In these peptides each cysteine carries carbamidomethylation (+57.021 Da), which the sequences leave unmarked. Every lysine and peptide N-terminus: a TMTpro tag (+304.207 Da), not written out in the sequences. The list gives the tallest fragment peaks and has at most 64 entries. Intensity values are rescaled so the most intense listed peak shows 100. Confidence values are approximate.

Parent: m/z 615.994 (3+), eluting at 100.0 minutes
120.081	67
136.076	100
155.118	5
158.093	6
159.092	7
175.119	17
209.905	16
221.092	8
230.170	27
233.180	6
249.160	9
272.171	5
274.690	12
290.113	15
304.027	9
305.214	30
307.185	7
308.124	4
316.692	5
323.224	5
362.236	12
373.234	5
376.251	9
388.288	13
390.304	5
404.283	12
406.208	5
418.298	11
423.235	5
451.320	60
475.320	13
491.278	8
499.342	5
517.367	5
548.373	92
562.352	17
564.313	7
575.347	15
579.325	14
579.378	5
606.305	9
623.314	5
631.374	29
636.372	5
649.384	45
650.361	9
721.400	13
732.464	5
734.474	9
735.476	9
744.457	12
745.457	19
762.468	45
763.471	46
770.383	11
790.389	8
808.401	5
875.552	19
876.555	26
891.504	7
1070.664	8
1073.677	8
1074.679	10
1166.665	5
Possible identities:
- AN[Deamidated]DTTFGLAAGVFTR [0.99]
Theoretical neutral mass: 1844.9593 Da
Backbone bonds with an ion: 10 of 14
Protein match: 4-trimethylaminobutyraldehyde dehydrogenase (Aldh9a1, Q9JLJ3)
Residues: 412-426
Neutral mass: 1844.960 Da
Residues the ladder does not order: G7-L8, G11-V12, F13-T14
Annotated peaks: 175.119 -> y1, 423.235 -> y3, 579.325 -> y5, 650.361 -> y6, 721.400 -> y7, 891.504 -> y9, 376.251 -> b1, 491.278 -> b2, 606.305 -> b3, 808.401 -> b5, 158.093 -> y1-NH3, 406.208 -> y3-NH3, 790.389 -> b5-H2O, 120.081 -> F immonium, 305.214 -> cleaved tag

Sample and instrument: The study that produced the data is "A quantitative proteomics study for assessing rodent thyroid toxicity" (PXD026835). Organism: Rattus norvegicus. Experimental condition: strain: Wistar (RjHan:WI), male; material: liver; fraction: 1. Protease: trypsin. Fragment spectra were generated by HCD and measured on Q Exactive HF.